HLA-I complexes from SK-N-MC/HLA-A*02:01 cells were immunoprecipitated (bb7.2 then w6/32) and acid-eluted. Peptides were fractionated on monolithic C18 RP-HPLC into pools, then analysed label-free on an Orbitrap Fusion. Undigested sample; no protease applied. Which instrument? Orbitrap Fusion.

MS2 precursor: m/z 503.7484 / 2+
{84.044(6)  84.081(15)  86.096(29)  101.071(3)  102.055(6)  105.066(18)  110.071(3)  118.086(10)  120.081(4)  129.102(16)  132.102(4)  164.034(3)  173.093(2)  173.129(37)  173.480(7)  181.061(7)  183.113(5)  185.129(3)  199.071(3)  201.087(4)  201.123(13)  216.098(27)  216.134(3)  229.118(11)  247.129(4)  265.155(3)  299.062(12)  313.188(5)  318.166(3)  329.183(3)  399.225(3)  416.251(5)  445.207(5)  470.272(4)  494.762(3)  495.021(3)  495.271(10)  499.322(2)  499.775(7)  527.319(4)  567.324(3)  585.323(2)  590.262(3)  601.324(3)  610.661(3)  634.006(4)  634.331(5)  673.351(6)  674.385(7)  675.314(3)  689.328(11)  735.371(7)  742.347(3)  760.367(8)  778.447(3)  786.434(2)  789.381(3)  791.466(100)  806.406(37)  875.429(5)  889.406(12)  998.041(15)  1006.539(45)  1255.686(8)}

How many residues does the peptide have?
Length: 9 residues.

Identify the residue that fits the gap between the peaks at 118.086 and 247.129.
A gap of 129.043 fits glutamate (E), residue mass 129.043.

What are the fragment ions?
118.086 (y1), 247.129 (y2), 318.166 (y3), 201.123 (b2), 329.183 (b3), 590.262 (b5), 689.328 (b6), 760.367 (b7), 889.406 (b8), 229.118 (y2-H2O), 399.225 (y4-H2O), 183.113 (b2-H2O), 173.129 (a2), 84.044 (E-H2O immonium), 86.096 (L/I immonium), 101.071 (Q immonium), 102.055 (E immonium)

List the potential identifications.
1. SIQM[Oxidation]NVAEV, probability 99%